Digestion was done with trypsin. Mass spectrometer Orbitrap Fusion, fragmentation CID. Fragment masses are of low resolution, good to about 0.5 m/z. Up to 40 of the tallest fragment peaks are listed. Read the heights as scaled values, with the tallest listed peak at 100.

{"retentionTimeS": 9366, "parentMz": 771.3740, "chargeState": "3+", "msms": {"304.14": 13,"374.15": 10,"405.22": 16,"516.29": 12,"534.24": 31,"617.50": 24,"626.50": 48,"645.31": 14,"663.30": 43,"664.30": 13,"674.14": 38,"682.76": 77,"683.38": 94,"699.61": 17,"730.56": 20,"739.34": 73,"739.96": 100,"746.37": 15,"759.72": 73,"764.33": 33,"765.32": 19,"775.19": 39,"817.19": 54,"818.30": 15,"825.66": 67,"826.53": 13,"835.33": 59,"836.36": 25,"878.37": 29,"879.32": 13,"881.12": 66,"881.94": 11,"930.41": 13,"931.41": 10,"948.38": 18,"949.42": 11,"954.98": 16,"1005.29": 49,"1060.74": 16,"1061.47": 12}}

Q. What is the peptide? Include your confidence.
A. [TMT6plex]-WC[Carbamidomethyl]SNTPFELIATEETER
Match confidence: very strong, 99%

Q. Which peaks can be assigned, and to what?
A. 304.14 (y(2)+), 405.22 (y(3)+), 516.29 (y(4)-H2O+), 534.24 (y(4)+), 617.50 (b(8)-H2O++), 626.50 (b(8)++), 645.31 (b(3)-H2O+ or y(5)-H2O+), 663.30 (y(5)+ or b(3)+), 682.76 (b(9)++), 730.56 (b(10)-H2O++), 739.34 (b(10)++), 746.37 (y(6)-H2O+), 764.33 (y(6)+), 765.32 (y(6)+ isotope), 775.19 (b(11)++), 825.66 (y(14)++ or b(12)++), 835.33 (y(7)+), 836.36 (y(7)+ isotope), 878.37 (b(5)+), 879.32 (b(5)+ isotope), 881.12 (b(13)-H2O++), 930.41 (y(8)-H2O+), 948.38 (y(8)+), 949.42 (y(8)+ isotope), 1005.29 (b(15)++), 1060.74 (b(16)-H2O++), 1061.47 (y(9)+)

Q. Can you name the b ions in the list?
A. b5, b8, b9, b10, b11 and b15.

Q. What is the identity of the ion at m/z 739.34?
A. You are looking at b(10)++ at m/z 739.34, which corresponds to the first 10 residues (WCSNTPFELI), charge 2+.